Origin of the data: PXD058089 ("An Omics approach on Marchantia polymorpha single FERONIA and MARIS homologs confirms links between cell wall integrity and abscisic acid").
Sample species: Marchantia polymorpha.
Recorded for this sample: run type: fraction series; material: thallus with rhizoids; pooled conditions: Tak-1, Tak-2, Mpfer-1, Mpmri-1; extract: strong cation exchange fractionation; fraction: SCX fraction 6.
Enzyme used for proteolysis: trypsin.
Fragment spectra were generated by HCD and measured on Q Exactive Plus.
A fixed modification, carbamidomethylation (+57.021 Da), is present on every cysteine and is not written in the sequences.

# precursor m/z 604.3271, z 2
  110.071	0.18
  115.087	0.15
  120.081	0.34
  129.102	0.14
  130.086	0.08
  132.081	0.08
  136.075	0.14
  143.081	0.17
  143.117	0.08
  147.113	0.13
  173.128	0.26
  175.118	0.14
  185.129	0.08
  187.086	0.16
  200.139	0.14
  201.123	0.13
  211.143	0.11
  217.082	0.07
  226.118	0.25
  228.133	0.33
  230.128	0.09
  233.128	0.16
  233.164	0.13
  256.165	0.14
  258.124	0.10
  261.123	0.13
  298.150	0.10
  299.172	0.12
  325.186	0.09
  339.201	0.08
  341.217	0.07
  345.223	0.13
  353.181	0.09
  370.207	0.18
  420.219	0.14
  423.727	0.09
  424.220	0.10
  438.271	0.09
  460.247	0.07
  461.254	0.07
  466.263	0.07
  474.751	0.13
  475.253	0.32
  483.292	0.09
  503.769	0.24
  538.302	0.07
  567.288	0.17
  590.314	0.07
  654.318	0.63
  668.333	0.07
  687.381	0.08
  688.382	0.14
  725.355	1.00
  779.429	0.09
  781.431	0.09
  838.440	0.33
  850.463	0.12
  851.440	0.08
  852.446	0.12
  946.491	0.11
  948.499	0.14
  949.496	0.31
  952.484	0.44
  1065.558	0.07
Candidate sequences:
  AALNLASFGTSR - almost certain
Modified residues: none
Share of listed intensity explained: 49%
Cleavages seen: 9 of 11
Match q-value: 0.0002
Interpreted peaks:
a2 115.09
imm(F) 120.08
b2 143.08
y1 175.12
internal-AL 185.13
internal-LN-CO 200.14
internal-LN 228.13
b3 256.17
internal-ALN 299.17
internal-LNL 341.22
b4-NH3 353.18
b4 370.21
y4 420.22
b5-NH3 466.26
b5 483.29
y5 567.29
y6 654.32
y7 725.36
y8 838.44
b10 946.49
y9 952.48
y10 1065.56